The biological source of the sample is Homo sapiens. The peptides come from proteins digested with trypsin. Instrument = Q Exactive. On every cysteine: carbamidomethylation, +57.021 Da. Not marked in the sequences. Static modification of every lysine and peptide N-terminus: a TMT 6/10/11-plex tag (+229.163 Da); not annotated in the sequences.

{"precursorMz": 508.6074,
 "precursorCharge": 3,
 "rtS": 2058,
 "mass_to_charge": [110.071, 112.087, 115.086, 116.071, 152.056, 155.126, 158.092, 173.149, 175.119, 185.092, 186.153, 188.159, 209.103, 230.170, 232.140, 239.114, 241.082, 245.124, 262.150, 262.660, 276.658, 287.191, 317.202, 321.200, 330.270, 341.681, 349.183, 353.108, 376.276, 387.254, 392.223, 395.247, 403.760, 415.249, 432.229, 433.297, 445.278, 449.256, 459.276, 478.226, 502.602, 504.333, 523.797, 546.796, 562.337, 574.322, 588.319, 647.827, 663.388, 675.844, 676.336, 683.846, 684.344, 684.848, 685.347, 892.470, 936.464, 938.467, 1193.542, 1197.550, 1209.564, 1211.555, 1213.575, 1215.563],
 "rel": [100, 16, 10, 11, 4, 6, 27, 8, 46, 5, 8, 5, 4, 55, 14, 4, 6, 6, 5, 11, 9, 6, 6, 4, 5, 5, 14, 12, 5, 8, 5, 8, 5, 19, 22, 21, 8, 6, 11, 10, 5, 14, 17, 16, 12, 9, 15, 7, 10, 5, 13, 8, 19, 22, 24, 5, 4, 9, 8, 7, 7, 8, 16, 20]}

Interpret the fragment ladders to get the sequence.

The precursor ion (m/z 508.6074, charge 3+) has a neutral mass of 1522.800 Da.

y ladder from the C-terminus, baseline water + proton = 19.018:
y1 175.119: +156.101 = R
y2 262.150: +87.031 = S
y3 349.183: +87.033 = S
y4 478.226: +129.043 = E
Mass difference, last y ion to MH+: 1045.58 = a stretch that the mass alone does not identify

The b series is read from the N-terminus and starts from a proton (1.007):
b1 317.202: +316.195 = S with the terminal +229.16
b2 432.229: +115.027 = D

Across the two ladders, b 432.229 to the complement of y 478.226: 614.36 = a stretch that the mass alone does not identify

What the steps support is SD<gap 614.36>ESSR; they leave the rest open.

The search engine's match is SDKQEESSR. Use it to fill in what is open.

K(tmt)QE weighs 614.359, for the gap of 614.36.
Calculated mass 1522.799 Da; observed 1522.800 Da.

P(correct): 0.99
Marked peaks: {"intact tag": 230.170, "y1": 175.119, "y1-NH3": 158.092, "b2": 432.229, "b5^2": 523.797, "y7^2": 546.796, "immonium R-NH3": 112.087, "b6^2": 588.319, "y3": 349.183, "b4^2": 459.276, "y4": 478.226, "b3^2": 395.247, "y2-NH3": 245.124, "b1": 317.202, "precursor-H2O^3": 502.602, "y2": 262.150}